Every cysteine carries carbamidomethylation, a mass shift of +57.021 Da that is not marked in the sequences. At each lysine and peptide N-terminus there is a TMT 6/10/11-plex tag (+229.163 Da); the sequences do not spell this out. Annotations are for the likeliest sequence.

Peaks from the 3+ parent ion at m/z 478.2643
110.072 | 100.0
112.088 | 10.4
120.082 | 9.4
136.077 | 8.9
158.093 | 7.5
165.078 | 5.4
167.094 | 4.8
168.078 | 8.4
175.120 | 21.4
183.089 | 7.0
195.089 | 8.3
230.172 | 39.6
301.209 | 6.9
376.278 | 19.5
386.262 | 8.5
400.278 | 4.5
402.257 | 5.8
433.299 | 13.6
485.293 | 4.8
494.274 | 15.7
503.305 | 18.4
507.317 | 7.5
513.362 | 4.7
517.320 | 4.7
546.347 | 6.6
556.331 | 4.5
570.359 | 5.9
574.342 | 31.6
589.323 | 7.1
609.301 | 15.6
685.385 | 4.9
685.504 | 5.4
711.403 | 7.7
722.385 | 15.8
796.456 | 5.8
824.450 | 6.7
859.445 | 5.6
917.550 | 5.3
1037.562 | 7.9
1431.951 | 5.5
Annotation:
175.12: y1 +R
494.27: y4 +TFA
609.30: y5 +D
722.39: y6 +L
859.45: y7 +H
301.21: b1 +A
402.26: b2 +T
503.31: b3 +T
574.34: b4 +A
711.40: b5 +H
158.09: y1-NH3
485.29: b3-H2O
556.33: b4-H2O
546.35: a4
110.07: imm. H
112.09: imm. R-NH3
120.08: imm. F
230.17: cleaved tag
Matches:
  ATTAHLDTFAR (0.99)
Chemical formula: C60[13C]4H102N17[15N]O19
Calculated monoisotopic mass: 1431.7673 Da
Precursor error: +2.6 ppm
Matched intensity: 67%
Cleavages seen: 8 of 10
Neutral mass: 1431.771 Da
Stretches of unproven order: T8-A10

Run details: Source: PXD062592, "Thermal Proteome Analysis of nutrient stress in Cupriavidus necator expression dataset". Organism: Cupriavidus necator H16. Experimental condition: strain: H16; material: cells. enzyme=trypsin. Instrument used: Q Exactive. The software merged each recognised isotope cluster into one peak at charge 1.